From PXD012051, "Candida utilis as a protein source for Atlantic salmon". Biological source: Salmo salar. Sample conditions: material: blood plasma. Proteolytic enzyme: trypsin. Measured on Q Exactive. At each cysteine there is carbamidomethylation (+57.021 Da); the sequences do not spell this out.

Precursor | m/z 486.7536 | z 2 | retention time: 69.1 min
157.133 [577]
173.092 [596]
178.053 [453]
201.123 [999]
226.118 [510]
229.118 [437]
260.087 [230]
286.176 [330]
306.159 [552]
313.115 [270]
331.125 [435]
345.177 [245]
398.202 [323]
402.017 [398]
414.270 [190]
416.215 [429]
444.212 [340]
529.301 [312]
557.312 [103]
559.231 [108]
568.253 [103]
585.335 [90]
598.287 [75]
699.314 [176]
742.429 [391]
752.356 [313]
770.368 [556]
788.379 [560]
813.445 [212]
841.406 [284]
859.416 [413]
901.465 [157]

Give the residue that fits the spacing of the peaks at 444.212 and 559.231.
Delta = 115.019; match: aspartate (D) (residue mass 115.027).

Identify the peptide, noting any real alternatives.
LSENDPGLK
Estimated confidence: very high

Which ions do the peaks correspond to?
b2 (201.123) | internal SEN (331.125) | a4 (416.215) | y8 (859.416) | b4 (444.212) | y5 (529.301) | y8-H2O (841.406) | internal SEN-H2O (313.115) | y4 (414.270) | b5 (559.231)

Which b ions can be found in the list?
b2, b4 and b5.

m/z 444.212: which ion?
m/z 444.212, ion b4, the first 4 residues (LSEN), charge 1+.

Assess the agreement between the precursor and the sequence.
We calculate m/z 486.7535, so the error is +0.3 ppm.